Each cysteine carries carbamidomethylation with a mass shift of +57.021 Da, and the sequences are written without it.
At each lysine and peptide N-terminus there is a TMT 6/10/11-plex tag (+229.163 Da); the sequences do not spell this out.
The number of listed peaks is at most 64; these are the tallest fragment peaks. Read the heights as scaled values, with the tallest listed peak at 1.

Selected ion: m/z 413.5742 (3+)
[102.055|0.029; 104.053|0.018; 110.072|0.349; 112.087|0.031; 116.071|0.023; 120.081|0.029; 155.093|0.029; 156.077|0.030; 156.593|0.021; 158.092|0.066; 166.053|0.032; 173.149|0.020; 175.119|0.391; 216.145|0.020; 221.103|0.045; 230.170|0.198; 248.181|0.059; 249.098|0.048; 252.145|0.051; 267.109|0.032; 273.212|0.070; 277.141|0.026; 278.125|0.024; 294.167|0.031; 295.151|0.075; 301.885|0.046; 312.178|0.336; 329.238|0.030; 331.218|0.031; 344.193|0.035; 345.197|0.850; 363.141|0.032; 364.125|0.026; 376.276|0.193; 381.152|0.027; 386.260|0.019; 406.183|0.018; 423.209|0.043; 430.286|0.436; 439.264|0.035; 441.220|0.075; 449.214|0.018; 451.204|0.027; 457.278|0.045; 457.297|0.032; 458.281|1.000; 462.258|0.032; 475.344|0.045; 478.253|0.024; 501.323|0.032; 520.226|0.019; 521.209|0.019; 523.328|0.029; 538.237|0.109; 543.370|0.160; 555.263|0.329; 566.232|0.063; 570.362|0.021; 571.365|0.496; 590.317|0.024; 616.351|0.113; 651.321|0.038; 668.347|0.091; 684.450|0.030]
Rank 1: DLLINEHR
Probability correct: 95%
Alternative assignments: none
Precursor mass error: +2.1 ppm
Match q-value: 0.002
Order not shown by the fragments: none
Assignments:
y1: 175.119
y2: 312.178
y2 2+: 156.593
y3: 441.220
y4: 555.263
y5: 668.347
b1: 345.197
b2: 458.281
b3: 571.365
b4: 684.450
y1-NH3: 158.092
y2-H2O: 294.167
y2-NH3: 295.151
y3-H2O: 423.209
y4-NH3: 538.237
y5-NH3: 651.321
a2: 430.286
a3: 543.370
internal EH-H2O: 249.098
internal EH: 267.109
internal NEH-H2O: 363.141
internal NEH: 381.152
imm. E: 102.055
imm. H: 110.072
imm. R-NH3: 112.087
whole tag: 230.170

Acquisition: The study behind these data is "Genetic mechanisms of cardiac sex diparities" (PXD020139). Sample: Mus musculus. Hearts lysed with or without subcellular fractionation, reduced (TCEP), alkylated (CAM), methanol/chloroform precipitated, trypsin digested, TMT 10-plex labelled (adult) or label-free (e9.5), StageTip or high-pH reversed-phase fractionated into 10 fractions, LC-MS/MS on Q Exactive HF. Experimental condition: material: heart; mixed conditions: sexes and strains or genotypes in one TMT set; fraction: 3. Digest: trypsin. Fragmentation was carried out by HCD, with Q Exactive HF as the instrument.